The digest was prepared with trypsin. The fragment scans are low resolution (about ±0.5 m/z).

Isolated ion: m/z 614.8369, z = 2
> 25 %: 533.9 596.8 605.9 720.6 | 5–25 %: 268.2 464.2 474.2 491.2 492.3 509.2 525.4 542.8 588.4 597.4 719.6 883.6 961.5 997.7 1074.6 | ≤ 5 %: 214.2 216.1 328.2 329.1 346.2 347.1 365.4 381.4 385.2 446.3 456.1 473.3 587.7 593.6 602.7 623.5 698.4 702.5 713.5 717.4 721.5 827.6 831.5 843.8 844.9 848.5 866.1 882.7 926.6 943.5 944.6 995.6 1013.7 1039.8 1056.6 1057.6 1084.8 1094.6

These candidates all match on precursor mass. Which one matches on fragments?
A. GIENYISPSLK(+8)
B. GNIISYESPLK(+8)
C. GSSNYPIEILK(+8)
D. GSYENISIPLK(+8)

C = GSSNYPIEILK(+8). Matched b and y ions by option: 3 for A, 7 for B, 15 for C and 6 for D.

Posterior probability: 99%
Ion assignments: 268.2 y2; 381.4 y3; 720.6 y6; 883.6 y7; 997.7 y8; 542.8 y9++; 509.2 b5; 719.6 b7; 848.5 b8; 961.5 b9; 1074.6 b10; 533.9 y9-H2O++; 328.2 b4-H2O; 491.2 b5-H2O; 588.4 b6-H2O; 943.5 b9-H2O; 944.6 b9-NH3; 1057.6 b10-NH3; 492.3 b5-NH3 or y4-H2O; 605.9 precursor-H2O++; 721.5 y6 isotope